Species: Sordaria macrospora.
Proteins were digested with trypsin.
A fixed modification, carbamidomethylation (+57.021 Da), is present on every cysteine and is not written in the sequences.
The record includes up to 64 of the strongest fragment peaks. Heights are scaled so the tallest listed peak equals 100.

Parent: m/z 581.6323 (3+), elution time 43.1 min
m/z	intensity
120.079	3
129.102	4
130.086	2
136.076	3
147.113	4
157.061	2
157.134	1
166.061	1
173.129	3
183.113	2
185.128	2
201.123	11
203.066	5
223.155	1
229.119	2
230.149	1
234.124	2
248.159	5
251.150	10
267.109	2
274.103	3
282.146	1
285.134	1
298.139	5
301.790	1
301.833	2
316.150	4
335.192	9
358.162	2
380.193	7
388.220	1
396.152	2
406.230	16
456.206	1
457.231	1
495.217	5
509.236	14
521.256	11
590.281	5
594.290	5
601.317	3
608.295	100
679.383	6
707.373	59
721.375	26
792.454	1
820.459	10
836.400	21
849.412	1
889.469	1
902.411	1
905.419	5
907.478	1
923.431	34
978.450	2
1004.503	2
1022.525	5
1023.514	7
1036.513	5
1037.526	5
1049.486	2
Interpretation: LHEEVVLSDISDASTK, 99%
Modifications: none | Mass error: +1.0 ppm | Explained intensity: 66% | Cleavages seen: 12 of 15 | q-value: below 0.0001 | Protein's organism: Sordaria macrospora
Labelled peaks: 129.102: y1-H2O+; 130.086: y1-NH3+; 147.113: y1+; 173.129: LS-CO internal; 183.113: LS-H2O internal; 201.123: LS internal; 203.066: SD internal; 223.155: a2+; 229.119: EV internal; 230.149: y2-H2O+; 248.159: y2+; 251.150: b2+; 267.109: HE internal; 274.103: SDA internal; 298.139: LSD-H2O internal; 316.150: LSD internal; 335.192: y3+; 358.162: EEV internal; 380.193: b3+; 388.220: y4-H2O+; 396.152: HEE internal; 406.230: y4+; 457.231: EEVV internal; 495.217: HEEV internal; 509.236: b4+; 521.256: y5+; 590.281: y6-H2O+; 707.373: b6+; 721.375: y7+; 820.459: b7+; 836.400: y8+; 905.419: y9-H2O+; 923.431: y9+; 1004.503: b9-H2O+; 1022.525: b9+; 1036.513: y10+